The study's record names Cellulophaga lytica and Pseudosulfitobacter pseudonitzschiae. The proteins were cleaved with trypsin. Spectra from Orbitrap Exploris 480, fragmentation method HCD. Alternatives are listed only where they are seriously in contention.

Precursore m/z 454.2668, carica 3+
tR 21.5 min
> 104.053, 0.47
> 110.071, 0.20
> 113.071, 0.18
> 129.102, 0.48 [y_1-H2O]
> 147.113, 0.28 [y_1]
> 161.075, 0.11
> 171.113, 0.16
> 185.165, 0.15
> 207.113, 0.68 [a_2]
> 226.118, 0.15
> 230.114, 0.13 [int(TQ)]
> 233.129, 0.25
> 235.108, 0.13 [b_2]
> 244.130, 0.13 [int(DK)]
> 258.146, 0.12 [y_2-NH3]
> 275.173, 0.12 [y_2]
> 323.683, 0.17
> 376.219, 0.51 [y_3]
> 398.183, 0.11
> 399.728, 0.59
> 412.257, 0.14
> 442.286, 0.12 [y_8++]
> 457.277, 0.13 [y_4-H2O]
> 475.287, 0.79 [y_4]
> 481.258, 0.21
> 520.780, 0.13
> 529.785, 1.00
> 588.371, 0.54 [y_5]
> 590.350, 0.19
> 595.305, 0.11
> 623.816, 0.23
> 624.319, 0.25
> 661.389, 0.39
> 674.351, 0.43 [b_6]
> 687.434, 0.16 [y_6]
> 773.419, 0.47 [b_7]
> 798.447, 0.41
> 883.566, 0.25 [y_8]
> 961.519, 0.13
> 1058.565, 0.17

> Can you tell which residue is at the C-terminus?
K, that is, lysine.

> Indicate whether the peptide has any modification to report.
No modifications to list.

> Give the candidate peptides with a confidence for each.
{"SFDKPVVIVTQK": 0.99}
Probably co-isolated: LGMPYHASIATAK/3 at m/z 453.91, with 171.113 = b_2; 590.350 = y_6; 661.389 = y_7; 798.447 = y_8; 1058.565 = y_10